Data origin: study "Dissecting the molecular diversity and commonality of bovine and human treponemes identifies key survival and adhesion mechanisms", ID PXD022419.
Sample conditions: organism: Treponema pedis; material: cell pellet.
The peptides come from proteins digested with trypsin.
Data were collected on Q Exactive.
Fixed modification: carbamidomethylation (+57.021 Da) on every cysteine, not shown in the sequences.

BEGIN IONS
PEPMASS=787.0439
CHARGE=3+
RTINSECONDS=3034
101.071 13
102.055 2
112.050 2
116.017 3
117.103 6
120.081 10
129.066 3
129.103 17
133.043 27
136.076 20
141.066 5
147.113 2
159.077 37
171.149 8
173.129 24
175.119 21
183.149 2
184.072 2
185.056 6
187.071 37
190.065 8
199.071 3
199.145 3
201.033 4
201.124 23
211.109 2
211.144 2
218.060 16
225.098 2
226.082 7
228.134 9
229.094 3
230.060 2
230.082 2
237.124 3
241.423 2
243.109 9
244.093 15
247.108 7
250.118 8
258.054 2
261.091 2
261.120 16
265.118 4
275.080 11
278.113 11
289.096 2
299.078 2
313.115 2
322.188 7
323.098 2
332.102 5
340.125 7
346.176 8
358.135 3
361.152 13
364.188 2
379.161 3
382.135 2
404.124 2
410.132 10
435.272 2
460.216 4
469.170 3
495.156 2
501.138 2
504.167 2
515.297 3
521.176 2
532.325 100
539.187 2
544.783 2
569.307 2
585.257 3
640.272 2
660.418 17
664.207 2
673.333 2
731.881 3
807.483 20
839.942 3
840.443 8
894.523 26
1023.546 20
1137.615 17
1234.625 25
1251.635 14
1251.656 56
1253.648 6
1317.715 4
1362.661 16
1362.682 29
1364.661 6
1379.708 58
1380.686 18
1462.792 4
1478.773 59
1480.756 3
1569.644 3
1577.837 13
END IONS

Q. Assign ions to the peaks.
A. 101.071 -> imm(Q) | 102.055 -> imm(E) | 120.081 -> imm(F) | 129.066 -> int. AG | 133.043 -> imm(C(cam)) | 136.076 -> imm(Y) | 159.077 -> a2 | 171.149 -> int. VV-CO | 173.129 -> int. TV-CO | 175.119 -> y1 | 183.149 -> int. PL-CO | 187.071 -> b2 | 190.065 -> int. GC-CO | 199.145 -> int. VV | 201.124 -> int. TV | 211.144 -> int. PL | 218.060 -> int. GC | 226.082 -> b3-H2O | 228.134 -> int. VQ | 229.094 -> int. NN | 237.124 -> int. YT-CO | 243.109 -> int. QN | 244.093 -> b3 | 247.108 -> int. YT-H2O | 250.118 -> int. NY-CO | 265.118 -> int. YT | 275.080 -> int. CN | 278.113 -> int. NY | 289.096 -> int. AGC | 322.188 -> y2 | 332.102 -> int. GCN | 340.125 -> int. NNE-H2O | 346.176 -> int. YTV-H2O | 358.135 -> int. NNE | 361.152 -> int. NYT-H2O | 364.188 -> int. YTV | 379.161 -> int. NYT | 404.124 -> b4 | 435.272 -> y3 | 501.138 -> b5-NH3 | 515.297 -> y4-NH3 | 532.325 -> y4 | 569.307 -> y9^2 | 660.418 -> y5 | 664.207 -> b6-NH3 | 807.483 -> y6 | 839.942 -> y14^2 | 894.523 -> y7 | 1137.615 -> y9 | 1234.625 -> y10-NH3 | 1251.656 -> y10 | 1362.682 -> y11-NH3 | 1379.708 -> y11 | 1478.773 -> y12 | 1577.837 -> y13

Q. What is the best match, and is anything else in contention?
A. DAGCNYTVVQNNESFKPLFR
Probability: 99%

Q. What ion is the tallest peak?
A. The peak at m/z 532.325 belongs to y4, i.e. the last 4 residues (PLFR), charge 1+.